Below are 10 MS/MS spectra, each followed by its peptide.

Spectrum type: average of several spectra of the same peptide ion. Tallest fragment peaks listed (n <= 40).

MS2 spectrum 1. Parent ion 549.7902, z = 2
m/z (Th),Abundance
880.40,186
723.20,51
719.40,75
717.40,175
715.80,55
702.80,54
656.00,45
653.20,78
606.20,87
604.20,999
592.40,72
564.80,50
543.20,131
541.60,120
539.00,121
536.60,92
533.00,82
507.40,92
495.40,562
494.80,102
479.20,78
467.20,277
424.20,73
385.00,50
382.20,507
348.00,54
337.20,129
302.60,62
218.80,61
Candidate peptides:
  FAYIPFGAGR, probability 90%
Molecular formula: C54H75N13O12
Calculated mass: 1097.5658 Da
Interpreted peaks:
604.20,y6
495.40,b4
382.20,b3
467.20,a4
880.40,y8
717.40,y7
541.60,precursor-NH3 2+
507.40,y5
592.40,b5
302.60,y6 2+

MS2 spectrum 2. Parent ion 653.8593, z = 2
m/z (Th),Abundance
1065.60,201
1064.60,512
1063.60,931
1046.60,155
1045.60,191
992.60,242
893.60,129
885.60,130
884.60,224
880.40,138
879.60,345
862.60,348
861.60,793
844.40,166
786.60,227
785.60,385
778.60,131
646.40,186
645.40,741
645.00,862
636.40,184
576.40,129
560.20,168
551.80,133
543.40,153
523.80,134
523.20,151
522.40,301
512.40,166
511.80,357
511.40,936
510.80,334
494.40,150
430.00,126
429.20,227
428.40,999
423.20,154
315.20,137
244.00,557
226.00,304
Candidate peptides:
  AVDHVNKDIAPK, probability 99%
Molecular formula: C57H95N17O18
Calculated mass: 1305.7041 Da
Interpreted peaks:
428.40,y4
511.40,y9 2+
1063.60,b10
645.00,precursor-H2O 2+
1064.60,b10 iso1
785.60,y7
879.60,b8
522.40,b5
992.60,b9
429.20,y4 iso1
786.60,y7 iso1
884.60,y8
1045.60,b10-H2O
636.40,b6
423.20,b4
543.40,y5
494.40,a5
880.40,b8 iso1
315.20,y3
885.60,y8 iso1

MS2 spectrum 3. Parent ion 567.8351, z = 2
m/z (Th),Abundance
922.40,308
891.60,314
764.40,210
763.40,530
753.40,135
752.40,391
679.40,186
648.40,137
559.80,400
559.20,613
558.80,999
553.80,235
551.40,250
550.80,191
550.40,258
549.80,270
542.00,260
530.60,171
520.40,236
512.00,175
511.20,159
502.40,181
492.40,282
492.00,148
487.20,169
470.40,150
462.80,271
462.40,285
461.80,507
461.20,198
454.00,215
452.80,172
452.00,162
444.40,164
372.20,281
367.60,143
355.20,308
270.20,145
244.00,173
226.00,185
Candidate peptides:
  LVGLHQDKPK, probability 99%
Molecular formula: C51H87N15O14
Calculated mass: 1133.6557 Da
Interpreted peaks:
558.80,precursor-H2O 2+
763.40,b7
461.80,y8 2+
752.40,y6
891.60,b8
355.20,a4 or y3-NH3
922.40,y8
372.20,y3
520.40,b5
764.40,b7 iso1
502.40,b5-H2O or y9-H2O 2+
244.00,y2
487.20,y4
511.20,y9 2+
270.20,b3
648.40,b6
753.40,y6 iso1

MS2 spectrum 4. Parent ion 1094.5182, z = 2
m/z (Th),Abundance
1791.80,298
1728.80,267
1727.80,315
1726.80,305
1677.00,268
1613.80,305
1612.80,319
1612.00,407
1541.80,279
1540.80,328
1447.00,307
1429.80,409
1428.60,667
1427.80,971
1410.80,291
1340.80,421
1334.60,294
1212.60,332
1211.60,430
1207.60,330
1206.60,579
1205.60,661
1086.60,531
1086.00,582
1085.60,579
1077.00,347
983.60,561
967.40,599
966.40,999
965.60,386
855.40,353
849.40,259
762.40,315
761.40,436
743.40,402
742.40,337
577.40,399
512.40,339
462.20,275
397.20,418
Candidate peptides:
  KAFDDAISELDQLTEDSYK, probability 99%
Molecular formula: C95H146N22O37
Calculated mass: 2187.0219 Da
Interpreted peaks:
1427.80,y12
1205.60,b11
1086.00,precursor-H2O 2+
1206.60,b11 iso1
983.60,y8
761.40,b7
1211.60,y10
1340.80,y11
397.20,y3
1612.00,y14
743.40,b7-H2O
577.40,b5
855.40,y7
512.40,y4
742.40,y6
1212.60,y10 iso1
1540.80,y13
1612.80,y14 iso1
1727.80,y15 iso1
1447.00,b13
1726.80,y15
1791.80,b16
1410.80,y12-NH3
1541.80,y13 iso1
462.20,b4
1677.00,b15

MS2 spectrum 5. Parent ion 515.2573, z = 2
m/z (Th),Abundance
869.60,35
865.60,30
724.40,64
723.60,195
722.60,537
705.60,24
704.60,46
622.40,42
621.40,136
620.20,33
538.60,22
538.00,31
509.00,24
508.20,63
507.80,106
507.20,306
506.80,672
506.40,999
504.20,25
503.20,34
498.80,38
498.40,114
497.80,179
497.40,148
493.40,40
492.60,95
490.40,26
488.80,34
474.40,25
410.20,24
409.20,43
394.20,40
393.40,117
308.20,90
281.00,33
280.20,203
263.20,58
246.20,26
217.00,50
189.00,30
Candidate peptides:
  C(cam)FTEVFVK, probability 99%
Molecular formula: C48H72N10O13S
Calculated mass: 1028.5001 Da
Interpreted peaks:
506.40,precursor-H2O 2+
722.60,y6
280.20,a2
723.60,y6 iso1
621.40,y5
393.40,y3
492.60,y4
308.20,b2
704.60,y6-H2O
409.20,b3
622.40,y5 iso1
394.20,y3 iso1
869.60,y7
865.60,b7-H2O
246.20,y2
474.40,y4-H2O

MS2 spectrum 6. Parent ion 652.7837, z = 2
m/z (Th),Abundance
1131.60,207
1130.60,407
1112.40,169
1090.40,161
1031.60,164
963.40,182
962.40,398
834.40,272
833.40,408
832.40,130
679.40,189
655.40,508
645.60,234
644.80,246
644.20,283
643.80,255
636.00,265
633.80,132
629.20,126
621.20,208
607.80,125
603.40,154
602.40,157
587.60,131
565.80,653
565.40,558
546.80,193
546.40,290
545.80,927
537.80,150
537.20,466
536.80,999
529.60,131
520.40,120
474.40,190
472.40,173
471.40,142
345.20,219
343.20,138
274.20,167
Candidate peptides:
  DVQEDDEEAVR, probability 99%
Molecular formula: C51H81N15O25
Calculated mass: 1303.5528 Da
Interpreted peaks:
545.80,y9 2+
833.40,y7
1130.60,b10
962.40,y8
644.20,precursor-H2O 2+
834.40,y7 iso1
345.20,y3
1131.60,b10 iso1
474.40,y4
963.40,y8 iso1
472.40,b4
1112.40,b10-H2O
274.20,y2
1031.60,b9
1090.40,y9
343.20,b3

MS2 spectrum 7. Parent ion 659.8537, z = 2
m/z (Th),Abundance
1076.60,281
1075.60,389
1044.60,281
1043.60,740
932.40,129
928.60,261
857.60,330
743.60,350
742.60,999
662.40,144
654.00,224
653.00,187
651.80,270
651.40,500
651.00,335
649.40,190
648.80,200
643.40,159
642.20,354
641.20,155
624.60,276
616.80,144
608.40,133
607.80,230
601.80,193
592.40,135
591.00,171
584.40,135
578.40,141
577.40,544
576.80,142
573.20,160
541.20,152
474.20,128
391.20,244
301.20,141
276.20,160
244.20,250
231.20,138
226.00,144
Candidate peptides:
  FKDADGTNLLPK, probability 99%
Molecular formula: C59H95N15O19
Calculated mass: 1317.6929 Da
Interpreted peaks:
742.60,y7
1043.60,y10
577.40,b5
1075.60,b10
743.60,y7 iso1
651.00,precursor-H2O 2+
857.60,y8
1044.60,y10 iso1
1076.60,b10 iso1
928.60,y9
244.20,y2
391.20,b3
276.20,b2
578.40,b5 iso1
584.40,y5

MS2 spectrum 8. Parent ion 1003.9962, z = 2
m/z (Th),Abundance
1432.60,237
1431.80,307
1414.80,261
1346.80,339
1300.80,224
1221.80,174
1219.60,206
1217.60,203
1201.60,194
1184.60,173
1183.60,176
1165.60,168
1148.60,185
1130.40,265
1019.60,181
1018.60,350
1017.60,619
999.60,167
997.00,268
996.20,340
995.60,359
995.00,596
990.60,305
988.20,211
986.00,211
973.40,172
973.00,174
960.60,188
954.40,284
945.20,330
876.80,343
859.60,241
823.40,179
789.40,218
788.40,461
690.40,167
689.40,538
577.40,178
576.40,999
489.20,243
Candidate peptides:
  EIADMTESLGTAVISQWR, probability 99%
Molecular formula: C86H139N23O30S
Calculated mass: 2005.9779 Da
Interpreted peaks:
576.40,y4
1017.60,y9
995.00,precursor-H2O 2+
689.40,y5
788.40,y6
1018.60,y9 iso1
1346.80,y12
1431.80,b14
990.60,b9
1130.40,b11-H2O or y10
489.20,y3
859.60,y7
1300.80,b13-H2O
789.40,y6 iso1
1219.60,b12
1217.60,y11
1201.60,b12-H2O
960.60,y8
1148.60,b11
577.40,y4 iso1
690.40,y5 iso1
999.60,y9-H2O

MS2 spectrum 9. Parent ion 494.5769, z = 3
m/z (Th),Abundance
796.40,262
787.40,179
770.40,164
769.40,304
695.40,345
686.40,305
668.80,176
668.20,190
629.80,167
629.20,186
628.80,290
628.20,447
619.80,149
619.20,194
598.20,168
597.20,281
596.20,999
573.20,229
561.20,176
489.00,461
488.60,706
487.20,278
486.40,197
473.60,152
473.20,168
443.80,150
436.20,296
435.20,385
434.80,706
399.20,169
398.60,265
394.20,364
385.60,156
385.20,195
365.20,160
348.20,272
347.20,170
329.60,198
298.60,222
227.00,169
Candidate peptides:
  LLADC(cam)ITVC(cam)AAM(ox)K, probability 99%
Molecular formula: C61H108N16O20S3
Calculated mass: 1480.7088 Da
Interpreted peaks:
596.20,y5
434.80,b8-H2O 2+
488.60,precursor-H2O 3+
628.20,y11 2+
394.20,b7 2+
695.40,y6
686.40,b6
597.20,y5 iso1
348.20,y6 2+ or y3-NH3
398.60,y7 2+
796.40,y7
573.20,b5
385.20,b7-H2O 2+ or a4
787.40,b7
347.20,y3-H2O
365.20,y3
443.80,b8 2+

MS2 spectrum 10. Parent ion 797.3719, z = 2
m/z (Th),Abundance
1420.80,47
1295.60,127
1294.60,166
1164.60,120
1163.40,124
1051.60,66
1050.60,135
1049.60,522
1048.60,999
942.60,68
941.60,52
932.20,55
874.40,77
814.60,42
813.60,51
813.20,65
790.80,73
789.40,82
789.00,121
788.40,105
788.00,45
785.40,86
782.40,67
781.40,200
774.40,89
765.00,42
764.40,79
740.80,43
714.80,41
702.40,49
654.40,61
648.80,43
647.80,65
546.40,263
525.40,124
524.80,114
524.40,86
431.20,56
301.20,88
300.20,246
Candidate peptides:
  LWMDPGIQEAYDR, probability 99%
Molecular formula: C71H104N18O22S
Calculated mass: 1592.7293 Da
Interpreted peaks:
1048.60,y9
1049.60,y9 iso1
546.40,b4
300.20,b2
781.40,y6
1294.60,y11
1295.60,y11 iso1
1163.40,y10
524.80,y9 2+
788.40,precursor-H2O 2+
785.40,a7
524.40,y4
764.40,y6-NH3
782.40,y6 iso1
647.80,y11 2+
431.20,b3
941.60,b8
813.60,b7
740.80,y12 2+

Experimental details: This one is from Danio rerio. Acquired with CID fragmentation. Fragments were measured at unit resolution, so match them within 0.5 m/z.